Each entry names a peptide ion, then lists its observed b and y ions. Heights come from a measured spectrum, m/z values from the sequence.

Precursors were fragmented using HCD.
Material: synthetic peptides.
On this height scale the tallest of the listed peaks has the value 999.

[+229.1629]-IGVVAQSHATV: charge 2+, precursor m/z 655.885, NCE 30
(1021.599, 30) [b8]
(968.516, 30) [y10]
(884.540, 330) [b7]
(812.426, 20) [y8]
(797.508, 190) [b6]
(713.358, 10) [y7]
(669.450, 100) [b5]
(598.413, 90) [b4]
(597.346, 629) [b10(2+)]
(546.822, 999) [b9(2+)]
(514.262, 40) [y5]
(511.303, 769) [b8(2+)]
(499.344, 60) [b3]
(427.230, 80) [y4]
(400.276, 20) [b2]
(343.254, 60) [b1]
(290.171, 10) [y3]
(219.134, 10) [y2]
(110.071, 280) [immonium H]

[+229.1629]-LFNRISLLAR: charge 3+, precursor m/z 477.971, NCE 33
(1073.667, 30) [b7]
(672.440, 430) [y6]
(629.398, 879) [b9(2+)]
(604.366, 150) [b3]
(593.879, 999) [b8(2+)]
(559.356, 939) [y5]
(545.330, 260) [y9(2+)]
(537.337, 619) [b7(2+)]
(490.323, 370) [b2]
(480.795, 200) [b6(2+)]
(471.796, 80) [y8(2+)]
(437.279, 40) [b5(2+)]
(414.774, 100) [y7(2+)]
(380.737, 689) [b4(2+)]
(359.240, 290) [y3]
(343.254, 300) [b1]
(246.156, 110) [y2]
(236.666, 20) [y4(2+)]
(175.119, 829) [y1]

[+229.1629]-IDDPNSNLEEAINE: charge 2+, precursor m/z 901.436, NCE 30
(1540.769, 50) [b12]
(1427.685, 190) [b11]
(1356.648, 140) [b10]
(1227.605, 170) [b9]
(1098.563, 350) [b8]
(985.479, 629) [b7]
(871.436, 260) [b6]
(784.404, 390) [b5]
(573.308, 999) [b3]
(458.281, 210) [b2]
(446.225, 30) [y4]
(375.187, 130) [y3]
(343.254, 240) [b1]
(262.103, 669) [y2]
(148.060, 70) [y1]

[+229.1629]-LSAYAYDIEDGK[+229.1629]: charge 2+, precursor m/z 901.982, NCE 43
(1373.679, 10) [y10]
(1370.668, 20) [b10]
(1302.641, 10) [y9]
(1255.641, 20) [b9]
(1139.578, 40) [y8]
(1126.598, 10) [b8]
(1068.541, 40) [y7]
(1013.514, 260) [b7]
(905.478, 70) [y6]
(898.487, 50) [b6]
(790.451, 170) [y5]
(735.424, 240) [b5]
(677.367, 130) [y4]
(664.387, 460) [b4]
(548.324, 200) [y3]
(501.323, 649) [b3]
(433.297, 999) [y2]
(430.286, 729) [b2]
(376.276, 160) [y1]
(343.254, 579) [b1]

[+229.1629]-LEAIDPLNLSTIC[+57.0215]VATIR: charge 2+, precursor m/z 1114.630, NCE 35
(1886.005, 40) [y17]
(1756.963, 50) [y16]
(1685.925, 50) [y15]
(1572.841, 130) [y14]
(1509.873, 10) [b12]
(1457.814, 899) [y13]
(1396.788, 20) [b11]
(1360.762, 20) [y12]
(1295.741, 20) [b10]
(1247.678, 60) [y11]
(1208.709, 30) [b9]
(1133.635, 50) [y10]
(1095.625, 70) [b8]
(1020.551, 90) [y9]
(981.582, 60) [b7]
(933.519, 40) [y8]
(868.498, 20) [b6]
(832.471, 30) [y7]
(771.445, 999) [b5]
(719.387, 50) [y6]
(656.418, 220) [b4]
(559.356, 30) [y5]
(543.334, 400) [b3]
(472.297, 410) [b2]
(460.288, 40) [y4]
(389.251, 20) [y3]
(343.254, 220) [b1]
(288.203, 20) [y2]
(175.119, 110) [y1]

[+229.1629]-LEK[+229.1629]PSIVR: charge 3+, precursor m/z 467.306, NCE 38
(1013.640, 40) [b5]
(928.614, 10) [y6]
(613.400, 370) [b7(2+)]
(571.356, 280) [y5]
(563.865, 649) [b6(2+)]
(529.332, 230) [y7(2+)]
(507.323, 999) [b5(2+)]
(474.303, 50) [y4]
(472.297, 230) [b2]
(464.811, 260) [y6(2+)]
(463.807, 40) [b4(2+)]
(415.281, 460) [b3(2+)]
(387.271, 30) [y3]
(343.254, 130) [b1]
(274.187, 50) [y2]
(175.119, 979) [y1]

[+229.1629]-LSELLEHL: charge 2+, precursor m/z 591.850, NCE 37
(914.540, 829) [b6]
(840.446, 10) [y7]
(785.497, 669) [b5]
(672.413, 999) [b4]
(624.372, 10) [y5]
(559.329, 639) [b3]
(526.303, 180) [b7(2+)]
(511.287, 30) [y4]
(430.286, 90) [b2]
(398.203, 80) [y3]
(343.254, 150) [b1]
(269.161, 839) [y2]

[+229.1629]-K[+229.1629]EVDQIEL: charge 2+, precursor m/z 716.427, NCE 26
(1171.709, 30) [b6]
(1058.625, 50) [b5]
(930.566, 60) [b4]
(815.539, 20) [b3]
(650.879, 999) [b7(2+)]
(587.428, 30) [b1]
(586.358, 719) [b6(2+)]
(529.816, 609) [b5(2+)]
(502.287, 10) [y4]
(465.787, 799) [b4(2+)]
(374.229, 10) [y3]
(261.145, 20) [y2]

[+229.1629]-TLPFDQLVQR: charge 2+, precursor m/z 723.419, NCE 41
(1143.661, 20) [b8]
(1115.621, 100) [y9]
(1044.593, 60) [b7]
(1002.537, 380) [y8]
(931.509, 270) [b6]
(905.484, 70) [y7]
(803.450, 500) [b5]
(758.416, 90) [y6]
(688.423, 160) [b4]
(643.389, 859) [y5]
(541.355, 20) [b3]
(515.330, 80) [y4]
(444.302, 779) [b2]
(402.246, 90) [y3]
(331.218, 999) [b1]
(303.178, 130) [y2]
(175.119, 679) [y1]

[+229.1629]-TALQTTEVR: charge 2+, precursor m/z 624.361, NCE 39
(1073.604, 100) [b8]
(974.536, 360) [b7]
(917.505, 220) [y8]
(846.468, 130) [y7]
(845.493, 140) [b6]
(744.445, 160) [b5]
(733.384, 120) [y6]
(643.398, 350) [b4]
(605.325, 90) [y5]
(515.339, 370) [b3]
(504.278, 40) [y4]
(402.255, 310) [b2]
(331.218, 250) [b1]
(274.187, 999) [y2]
(175.119, 579) [y1]

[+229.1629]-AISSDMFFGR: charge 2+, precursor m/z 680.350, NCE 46
(1185.581, 30) [b9]
(1059.493, 20) [y9]
(981.491, 20) [b7]
(946.409, 50) [y8]
(859.377, 20) [y7]
(834.423, 150) [b6]
(772.345, 30) [y6]
(703.382, 999) [b5]
(657.318, 370) [y5]
(588.355, 60) [b4]
(530.250, 10) [y9(2+)]
(526.277, 60) [y4]
(501.323, 100) [b3]
(414.291, 240) [b2]
(379.209, 90) [y3]
(301.207, 500) [b1]
(232.140, 120) [y2]
(175.119, 669) [y1]

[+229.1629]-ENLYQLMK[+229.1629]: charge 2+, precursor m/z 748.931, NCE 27
(1138.649, 260) [y7]
(1121.586, 240) [b7]
(1024.606, 150) [y6]
(990.546, 300) [b6]
(911.522, 460) [y5]
(877.462, 380) [b5]
(620.400, 539) [y3]
(586.340, 689) [b3]
(507.316, 719) [y2]
(473.256, 470) [b2]
(376.276, 999) [y1]
(359.213, 829) [b1]